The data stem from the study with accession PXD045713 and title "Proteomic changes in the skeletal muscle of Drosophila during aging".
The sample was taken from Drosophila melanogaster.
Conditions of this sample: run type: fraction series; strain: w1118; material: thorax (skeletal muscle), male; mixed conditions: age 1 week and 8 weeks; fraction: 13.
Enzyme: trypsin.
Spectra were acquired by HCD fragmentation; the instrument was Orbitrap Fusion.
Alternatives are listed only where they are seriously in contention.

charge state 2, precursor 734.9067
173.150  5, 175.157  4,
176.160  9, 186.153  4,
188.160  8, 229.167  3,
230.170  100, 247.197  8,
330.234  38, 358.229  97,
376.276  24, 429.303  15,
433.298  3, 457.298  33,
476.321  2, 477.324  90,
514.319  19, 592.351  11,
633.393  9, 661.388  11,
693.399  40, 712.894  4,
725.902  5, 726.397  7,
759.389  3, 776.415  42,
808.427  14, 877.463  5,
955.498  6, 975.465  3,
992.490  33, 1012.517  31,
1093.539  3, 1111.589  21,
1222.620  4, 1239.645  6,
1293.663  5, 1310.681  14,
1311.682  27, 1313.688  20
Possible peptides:
1. (tmt)-QVGFDTDTK(tmt): confident, 99%
PTMs: a TMT 6/10/11-plex tag on the N-terminus and a TMT 6/10/11-plex tag on K9; Chemical formula: C59[13C]8H107N13[15N]2O21; Monoisotopic mass: 1467.7975 Da; Intensity explained: 84%; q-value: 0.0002; From protein: SAXO downstream of blistered (Sdb, A1Z9M5); Protein positions: 231-239; Organism: Drosophila melanogaster; Residues whose order the peaks leave open: none
Explained peaks: cleaved tag 230.170, a(1) 330.234, b(1) 358.229, y(1) 376.276, a(2) 429.303, b(2) 457.298, y(2) 477.324, b(3) 514.319, y(3) 592.351, a(4) 633.393, b(4) 661.388, y(4) 693.399, parent-H2O(2+) 725.902, parent-NH3(2+) 726.397, b(5)-NH3 759.389, b(5) 776.415, y(5) 808.427, b(6) 877.463, y(6) 955.498, b(7)-NH3 975.465, b(7) 992.490, y(7) 1012.517, b(8) 1093.539, y(8) 1111.589